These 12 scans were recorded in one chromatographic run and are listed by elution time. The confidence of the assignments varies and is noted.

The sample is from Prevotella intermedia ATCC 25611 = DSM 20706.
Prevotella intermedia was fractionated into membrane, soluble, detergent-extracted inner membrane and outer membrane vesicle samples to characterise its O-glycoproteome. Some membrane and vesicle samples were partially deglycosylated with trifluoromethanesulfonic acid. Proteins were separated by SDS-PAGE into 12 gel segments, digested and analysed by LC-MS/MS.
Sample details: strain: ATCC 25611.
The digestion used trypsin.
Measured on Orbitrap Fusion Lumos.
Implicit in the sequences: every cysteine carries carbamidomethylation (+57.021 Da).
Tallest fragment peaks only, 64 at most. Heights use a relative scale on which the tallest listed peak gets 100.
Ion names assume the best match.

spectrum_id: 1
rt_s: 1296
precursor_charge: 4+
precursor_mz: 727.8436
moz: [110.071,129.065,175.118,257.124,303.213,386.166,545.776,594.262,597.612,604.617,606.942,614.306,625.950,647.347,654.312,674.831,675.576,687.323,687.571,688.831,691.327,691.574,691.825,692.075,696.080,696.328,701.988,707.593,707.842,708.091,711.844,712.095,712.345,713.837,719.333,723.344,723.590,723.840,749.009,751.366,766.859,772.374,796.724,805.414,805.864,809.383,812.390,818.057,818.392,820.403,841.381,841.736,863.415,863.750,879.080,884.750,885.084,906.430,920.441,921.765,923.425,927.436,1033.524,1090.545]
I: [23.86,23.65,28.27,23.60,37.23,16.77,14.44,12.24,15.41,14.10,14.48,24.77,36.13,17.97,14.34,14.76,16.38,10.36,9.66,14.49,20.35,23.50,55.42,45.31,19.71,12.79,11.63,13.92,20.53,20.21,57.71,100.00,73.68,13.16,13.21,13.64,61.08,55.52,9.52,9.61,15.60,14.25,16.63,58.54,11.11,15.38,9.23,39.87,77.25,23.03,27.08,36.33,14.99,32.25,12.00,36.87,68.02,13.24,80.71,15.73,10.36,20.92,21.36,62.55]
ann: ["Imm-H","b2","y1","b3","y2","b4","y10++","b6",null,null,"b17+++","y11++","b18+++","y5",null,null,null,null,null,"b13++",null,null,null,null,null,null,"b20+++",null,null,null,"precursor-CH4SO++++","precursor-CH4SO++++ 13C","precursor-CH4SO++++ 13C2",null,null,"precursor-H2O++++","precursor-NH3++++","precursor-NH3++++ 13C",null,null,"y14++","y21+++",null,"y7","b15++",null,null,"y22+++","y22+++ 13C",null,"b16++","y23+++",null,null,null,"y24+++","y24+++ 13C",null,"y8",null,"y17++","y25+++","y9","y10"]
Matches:
1. GAQEAHEAIRPTDM[+15.9949]SAHGIDGTSQEKR	0.99
Elemental formula: C117H190N40O45S; Calculated mass: 2907.3529 Da; Precursor error: -2.6 ppm

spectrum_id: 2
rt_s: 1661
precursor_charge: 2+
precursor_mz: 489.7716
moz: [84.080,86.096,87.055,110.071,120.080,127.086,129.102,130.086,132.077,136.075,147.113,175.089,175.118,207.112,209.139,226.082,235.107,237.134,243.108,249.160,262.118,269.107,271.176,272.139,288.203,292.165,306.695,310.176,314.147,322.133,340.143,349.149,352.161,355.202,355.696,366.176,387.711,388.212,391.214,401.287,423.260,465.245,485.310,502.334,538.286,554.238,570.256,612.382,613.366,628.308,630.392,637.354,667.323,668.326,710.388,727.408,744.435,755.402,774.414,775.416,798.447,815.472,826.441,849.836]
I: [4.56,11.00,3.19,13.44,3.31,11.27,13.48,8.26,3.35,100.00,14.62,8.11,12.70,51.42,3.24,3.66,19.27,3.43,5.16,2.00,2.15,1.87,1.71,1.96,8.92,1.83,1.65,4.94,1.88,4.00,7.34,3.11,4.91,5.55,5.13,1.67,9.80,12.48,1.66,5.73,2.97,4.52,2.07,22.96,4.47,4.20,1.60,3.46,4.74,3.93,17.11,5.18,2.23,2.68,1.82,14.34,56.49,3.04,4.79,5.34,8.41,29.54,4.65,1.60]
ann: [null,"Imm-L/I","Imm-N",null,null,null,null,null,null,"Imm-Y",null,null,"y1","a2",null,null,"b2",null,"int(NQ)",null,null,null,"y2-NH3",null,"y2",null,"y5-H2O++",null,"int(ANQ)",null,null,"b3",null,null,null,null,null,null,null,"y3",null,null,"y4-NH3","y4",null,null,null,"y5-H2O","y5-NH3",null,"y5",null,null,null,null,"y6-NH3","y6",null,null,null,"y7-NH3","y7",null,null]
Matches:
1. YANQTLLR	0.99
Elemental formula: C43H71N13O13; Calculated mass: 977.5294 Da; Precursor error: -0.8 ppm

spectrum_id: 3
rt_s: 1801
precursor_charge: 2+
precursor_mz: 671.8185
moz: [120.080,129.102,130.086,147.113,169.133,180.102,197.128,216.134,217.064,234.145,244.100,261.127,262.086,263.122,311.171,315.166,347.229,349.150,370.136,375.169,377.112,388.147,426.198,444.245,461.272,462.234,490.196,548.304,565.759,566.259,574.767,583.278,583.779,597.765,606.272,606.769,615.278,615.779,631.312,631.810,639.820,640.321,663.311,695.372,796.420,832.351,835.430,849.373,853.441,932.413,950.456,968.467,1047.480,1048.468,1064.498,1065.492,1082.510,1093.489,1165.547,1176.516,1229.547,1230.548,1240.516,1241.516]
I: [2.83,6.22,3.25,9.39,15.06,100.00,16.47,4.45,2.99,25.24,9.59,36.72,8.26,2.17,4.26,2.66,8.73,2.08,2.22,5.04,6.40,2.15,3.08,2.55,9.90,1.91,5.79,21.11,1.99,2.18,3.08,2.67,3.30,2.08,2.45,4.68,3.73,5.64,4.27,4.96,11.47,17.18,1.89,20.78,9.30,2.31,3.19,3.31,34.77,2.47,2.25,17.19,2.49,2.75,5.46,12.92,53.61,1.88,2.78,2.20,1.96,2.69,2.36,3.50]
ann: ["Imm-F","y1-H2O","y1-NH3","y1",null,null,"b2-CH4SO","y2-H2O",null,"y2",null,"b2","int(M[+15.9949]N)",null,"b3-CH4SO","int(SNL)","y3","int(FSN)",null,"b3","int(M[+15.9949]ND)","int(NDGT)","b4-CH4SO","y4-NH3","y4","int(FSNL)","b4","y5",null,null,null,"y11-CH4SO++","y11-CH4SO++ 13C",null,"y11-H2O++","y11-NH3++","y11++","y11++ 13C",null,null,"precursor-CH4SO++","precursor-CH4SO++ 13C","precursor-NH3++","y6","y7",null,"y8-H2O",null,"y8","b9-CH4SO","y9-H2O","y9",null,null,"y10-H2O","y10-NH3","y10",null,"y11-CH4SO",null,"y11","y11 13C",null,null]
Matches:
1. LM[+15.9949]NDGTFSNLSK	0.99
Elemental formula: C56H91N15O21S; Calculated mass: 1341.6235 Da; Precursor error: -0.8 ppm

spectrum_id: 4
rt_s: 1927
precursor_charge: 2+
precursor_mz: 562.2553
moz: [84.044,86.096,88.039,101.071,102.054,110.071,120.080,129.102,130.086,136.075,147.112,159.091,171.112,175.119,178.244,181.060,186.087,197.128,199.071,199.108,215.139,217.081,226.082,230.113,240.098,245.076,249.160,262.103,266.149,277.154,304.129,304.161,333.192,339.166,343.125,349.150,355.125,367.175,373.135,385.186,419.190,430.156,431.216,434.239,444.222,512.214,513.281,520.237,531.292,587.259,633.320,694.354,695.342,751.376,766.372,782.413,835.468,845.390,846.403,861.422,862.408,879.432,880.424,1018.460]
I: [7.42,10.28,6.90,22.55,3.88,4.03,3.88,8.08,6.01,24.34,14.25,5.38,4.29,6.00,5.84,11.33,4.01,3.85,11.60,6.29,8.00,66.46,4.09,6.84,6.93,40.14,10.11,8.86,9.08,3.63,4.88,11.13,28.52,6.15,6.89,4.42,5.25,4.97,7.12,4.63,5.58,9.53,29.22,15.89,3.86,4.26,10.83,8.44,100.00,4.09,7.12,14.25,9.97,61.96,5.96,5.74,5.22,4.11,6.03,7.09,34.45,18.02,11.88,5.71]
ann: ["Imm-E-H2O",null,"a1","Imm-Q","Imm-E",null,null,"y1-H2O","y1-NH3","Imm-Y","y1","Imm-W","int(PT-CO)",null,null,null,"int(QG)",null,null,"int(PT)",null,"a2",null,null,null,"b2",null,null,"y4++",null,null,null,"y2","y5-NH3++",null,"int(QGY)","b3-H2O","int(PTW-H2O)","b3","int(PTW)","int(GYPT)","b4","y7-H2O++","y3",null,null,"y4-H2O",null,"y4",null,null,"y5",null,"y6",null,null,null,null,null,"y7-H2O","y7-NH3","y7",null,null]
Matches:
1. DEQGYPTWK	0.99
Elemental formula: C51H70N12O17; Calculated mass: 1122.4982 Da; Precursor error: -1.9 ppm

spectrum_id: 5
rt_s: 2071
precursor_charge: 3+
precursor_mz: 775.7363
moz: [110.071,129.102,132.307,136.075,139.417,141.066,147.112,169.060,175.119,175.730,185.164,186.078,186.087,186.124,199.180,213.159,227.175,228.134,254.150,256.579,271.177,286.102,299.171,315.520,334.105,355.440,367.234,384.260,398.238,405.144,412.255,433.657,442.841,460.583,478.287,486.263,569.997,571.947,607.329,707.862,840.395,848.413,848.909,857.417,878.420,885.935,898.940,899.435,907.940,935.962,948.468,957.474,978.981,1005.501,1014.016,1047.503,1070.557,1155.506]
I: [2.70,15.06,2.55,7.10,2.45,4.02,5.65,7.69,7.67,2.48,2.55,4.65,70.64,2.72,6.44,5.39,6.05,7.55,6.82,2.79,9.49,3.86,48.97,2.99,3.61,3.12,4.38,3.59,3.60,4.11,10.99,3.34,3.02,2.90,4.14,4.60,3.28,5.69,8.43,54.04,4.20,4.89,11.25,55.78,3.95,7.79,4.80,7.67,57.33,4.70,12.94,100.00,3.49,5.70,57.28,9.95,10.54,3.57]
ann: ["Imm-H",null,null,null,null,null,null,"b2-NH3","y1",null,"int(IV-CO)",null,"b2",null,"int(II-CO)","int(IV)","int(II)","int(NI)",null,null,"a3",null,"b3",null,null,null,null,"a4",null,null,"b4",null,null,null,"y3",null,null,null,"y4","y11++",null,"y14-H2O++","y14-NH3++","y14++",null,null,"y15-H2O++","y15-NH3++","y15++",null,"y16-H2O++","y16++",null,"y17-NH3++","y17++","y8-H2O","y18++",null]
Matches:
1. ANIIVTPSDHIVTNQDEFRR	0.90
Elemental formula: C100H161N31O33; Calculated mass: 2324.1873 Da; Precursor error: -0.1 ppm

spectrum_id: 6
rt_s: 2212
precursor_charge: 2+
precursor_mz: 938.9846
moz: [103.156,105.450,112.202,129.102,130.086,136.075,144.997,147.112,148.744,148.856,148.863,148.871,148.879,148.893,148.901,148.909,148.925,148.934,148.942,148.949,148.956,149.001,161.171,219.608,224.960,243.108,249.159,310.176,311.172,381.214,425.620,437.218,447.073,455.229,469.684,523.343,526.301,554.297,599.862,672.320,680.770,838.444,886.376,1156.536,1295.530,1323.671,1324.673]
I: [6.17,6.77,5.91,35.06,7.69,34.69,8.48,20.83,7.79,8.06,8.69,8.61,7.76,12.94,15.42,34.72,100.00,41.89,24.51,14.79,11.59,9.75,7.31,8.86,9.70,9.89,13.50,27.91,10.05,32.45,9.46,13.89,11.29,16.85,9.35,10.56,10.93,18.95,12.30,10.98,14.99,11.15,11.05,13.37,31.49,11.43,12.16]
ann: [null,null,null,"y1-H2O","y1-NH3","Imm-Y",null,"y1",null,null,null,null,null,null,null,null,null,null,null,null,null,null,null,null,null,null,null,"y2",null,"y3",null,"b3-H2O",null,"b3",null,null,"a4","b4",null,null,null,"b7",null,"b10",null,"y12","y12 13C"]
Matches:
1. KYYVNGINGM[+15.9949]LNIAYK	0.90
Elemental formula: C86H133N21O24S; Calculated mass: 1875.9553 Da; Precursor error: -0.4 ppm

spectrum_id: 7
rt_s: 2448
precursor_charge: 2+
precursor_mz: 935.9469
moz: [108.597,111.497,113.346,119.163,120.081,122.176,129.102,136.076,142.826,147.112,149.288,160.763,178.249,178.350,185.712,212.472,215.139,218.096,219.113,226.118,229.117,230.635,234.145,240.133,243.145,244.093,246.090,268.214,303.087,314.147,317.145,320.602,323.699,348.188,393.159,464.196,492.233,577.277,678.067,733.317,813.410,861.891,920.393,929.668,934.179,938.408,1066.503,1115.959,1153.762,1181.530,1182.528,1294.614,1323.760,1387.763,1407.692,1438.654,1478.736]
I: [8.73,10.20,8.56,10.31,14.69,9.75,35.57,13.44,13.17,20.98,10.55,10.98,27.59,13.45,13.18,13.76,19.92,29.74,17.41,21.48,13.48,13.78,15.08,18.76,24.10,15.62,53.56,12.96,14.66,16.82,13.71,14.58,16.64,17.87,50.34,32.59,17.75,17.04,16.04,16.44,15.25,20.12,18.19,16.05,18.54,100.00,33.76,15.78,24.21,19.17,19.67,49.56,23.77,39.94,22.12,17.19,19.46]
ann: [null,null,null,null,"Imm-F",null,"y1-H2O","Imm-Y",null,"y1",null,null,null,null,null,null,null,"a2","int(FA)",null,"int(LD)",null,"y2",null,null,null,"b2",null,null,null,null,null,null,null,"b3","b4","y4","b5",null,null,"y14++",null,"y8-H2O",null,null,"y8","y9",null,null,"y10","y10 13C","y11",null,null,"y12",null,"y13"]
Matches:
1. NMFALLDKPGYEEESK	0.99
Elemental formula: C83H127N19O28S; Calculated mass: 1869.8819 Da; Precursor error: -1.4 ppm

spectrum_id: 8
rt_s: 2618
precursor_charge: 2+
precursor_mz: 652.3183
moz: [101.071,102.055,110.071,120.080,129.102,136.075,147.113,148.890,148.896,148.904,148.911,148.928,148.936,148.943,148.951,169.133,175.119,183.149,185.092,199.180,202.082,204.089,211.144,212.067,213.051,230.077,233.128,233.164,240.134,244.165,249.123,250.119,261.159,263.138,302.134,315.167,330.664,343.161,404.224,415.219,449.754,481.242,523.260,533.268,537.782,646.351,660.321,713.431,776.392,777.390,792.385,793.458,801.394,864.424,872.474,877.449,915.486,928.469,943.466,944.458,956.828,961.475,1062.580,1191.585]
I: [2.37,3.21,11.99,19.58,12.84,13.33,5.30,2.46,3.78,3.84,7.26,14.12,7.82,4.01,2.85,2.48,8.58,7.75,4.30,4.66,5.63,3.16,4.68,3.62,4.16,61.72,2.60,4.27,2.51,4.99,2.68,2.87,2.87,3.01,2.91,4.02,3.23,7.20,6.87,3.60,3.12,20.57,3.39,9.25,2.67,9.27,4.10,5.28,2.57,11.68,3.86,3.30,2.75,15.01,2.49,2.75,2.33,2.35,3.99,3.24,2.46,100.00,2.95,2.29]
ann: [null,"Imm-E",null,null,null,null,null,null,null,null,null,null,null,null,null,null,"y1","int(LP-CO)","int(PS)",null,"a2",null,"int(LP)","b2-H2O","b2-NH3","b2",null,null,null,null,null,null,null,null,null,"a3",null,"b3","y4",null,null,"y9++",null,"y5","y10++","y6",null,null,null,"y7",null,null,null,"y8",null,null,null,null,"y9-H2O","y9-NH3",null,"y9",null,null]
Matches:
1. DNLPSMLEAASR	0.99
Elemental formula: C53H90N16O20S; Calculated mass: 1302.6238 Da; Precursor error: -1.3 ppm

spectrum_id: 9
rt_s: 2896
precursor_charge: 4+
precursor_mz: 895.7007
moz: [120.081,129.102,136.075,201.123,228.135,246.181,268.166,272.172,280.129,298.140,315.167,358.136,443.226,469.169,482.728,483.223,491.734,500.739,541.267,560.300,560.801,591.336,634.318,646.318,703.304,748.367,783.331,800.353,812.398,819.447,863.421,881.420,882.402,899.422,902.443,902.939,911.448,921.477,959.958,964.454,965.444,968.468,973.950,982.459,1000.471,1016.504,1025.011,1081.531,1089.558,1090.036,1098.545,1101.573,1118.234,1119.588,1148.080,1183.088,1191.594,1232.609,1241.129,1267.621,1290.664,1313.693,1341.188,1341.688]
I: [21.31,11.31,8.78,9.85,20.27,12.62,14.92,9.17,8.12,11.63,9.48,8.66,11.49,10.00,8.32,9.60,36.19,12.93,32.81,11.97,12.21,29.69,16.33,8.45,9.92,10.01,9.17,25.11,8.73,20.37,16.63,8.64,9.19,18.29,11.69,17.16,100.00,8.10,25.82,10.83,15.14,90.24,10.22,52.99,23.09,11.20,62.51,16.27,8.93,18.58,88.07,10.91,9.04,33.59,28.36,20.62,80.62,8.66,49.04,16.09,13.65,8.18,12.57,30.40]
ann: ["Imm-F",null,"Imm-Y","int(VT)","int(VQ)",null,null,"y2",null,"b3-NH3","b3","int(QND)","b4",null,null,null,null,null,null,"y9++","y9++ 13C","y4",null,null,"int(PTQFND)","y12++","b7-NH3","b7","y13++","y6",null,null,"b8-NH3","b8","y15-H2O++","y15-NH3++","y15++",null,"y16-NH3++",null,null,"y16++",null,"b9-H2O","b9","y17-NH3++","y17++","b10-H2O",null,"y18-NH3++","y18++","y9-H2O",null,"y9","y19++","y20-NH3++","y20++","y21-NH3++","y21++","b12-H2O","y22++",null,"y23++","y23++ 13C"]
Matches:
1. QSVQQNDVTVVSVFLNPTQFNDKGDLDRYPR	0.99
Elemental formula: C156H243N45O52; Calculated mass: 3578.7754 Da; Precursor error: -0.5 ppm

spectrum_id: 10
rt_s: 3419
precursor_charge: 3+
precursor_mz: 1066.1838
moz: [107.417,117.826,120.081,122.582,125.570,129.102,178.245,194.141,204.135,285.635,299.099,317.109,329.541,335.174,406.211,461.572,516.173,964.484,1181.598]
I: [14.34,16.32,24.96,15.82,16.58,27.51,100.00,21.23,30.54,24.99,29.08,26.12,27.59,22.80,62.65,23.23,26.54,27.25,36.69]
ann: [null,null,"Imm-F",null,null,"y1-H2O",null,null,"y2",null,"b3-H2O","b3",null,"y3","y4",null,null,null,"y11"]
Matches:
1. DSNFSVNAGLGVTLM[+15.9949]DHLQISANYNIAMGK	0.60
2. something unlisted	0.40

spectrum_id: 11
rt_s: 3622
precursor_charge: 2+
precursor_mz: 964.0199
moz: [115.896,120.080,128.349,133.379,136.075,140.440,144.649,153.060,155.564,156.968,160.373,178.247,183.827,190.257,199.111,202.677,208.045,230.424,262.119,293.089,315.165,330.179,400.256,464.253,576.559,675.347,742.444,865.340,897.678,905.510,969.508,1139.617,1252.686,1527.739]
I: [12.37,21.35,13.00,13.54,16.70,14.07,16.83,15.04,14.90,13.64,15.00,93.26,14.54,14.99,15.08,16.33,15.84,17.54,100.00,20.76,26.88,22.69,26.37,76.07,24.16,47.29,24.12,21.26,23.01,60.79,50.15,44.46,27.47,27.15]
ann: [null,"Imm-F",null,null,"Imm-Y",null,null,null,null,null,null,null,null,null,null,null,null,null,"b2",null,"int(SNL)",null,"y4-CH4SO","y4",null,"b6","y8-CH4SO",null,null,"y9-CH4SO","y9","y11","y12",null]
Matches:
1. FNVSNLLAVYGTAIM[+15.9949]LGK	0.90
Elemental formula: C88H143N21O25S; Calculated mass: 1926.0285 Da; Precursor error: -1.7 ppm

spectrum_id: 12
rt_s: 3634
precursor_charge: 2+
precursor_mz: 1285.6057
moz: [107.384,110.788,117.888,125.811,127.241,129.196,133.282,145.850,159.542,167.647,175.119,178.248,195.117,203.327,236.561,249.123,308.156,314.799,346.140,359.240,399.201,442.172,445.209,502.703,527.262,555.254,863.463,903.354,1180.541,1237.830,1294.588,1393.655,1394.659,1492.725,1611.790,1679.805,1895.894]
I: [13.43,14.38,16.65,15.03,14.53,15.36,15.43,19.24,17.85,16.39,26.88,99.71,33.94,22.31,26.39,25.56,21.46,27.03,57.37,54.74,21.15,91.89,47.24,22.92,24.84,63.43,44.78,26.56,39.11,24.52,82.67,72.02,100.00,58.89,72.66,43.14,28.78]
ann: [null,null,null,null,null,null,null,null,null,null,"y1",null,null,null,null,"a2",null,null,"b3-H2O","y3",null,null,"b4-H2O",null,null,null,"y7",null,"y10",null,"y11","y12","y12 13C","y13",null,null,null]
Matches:
1. EFSVVDTGGWVVNSDDIFEDAIR	0.90
Elemental formula: C114H168N28O40; Calculated mass: 2569.1973 Da; Precursor error: -0.2 ppm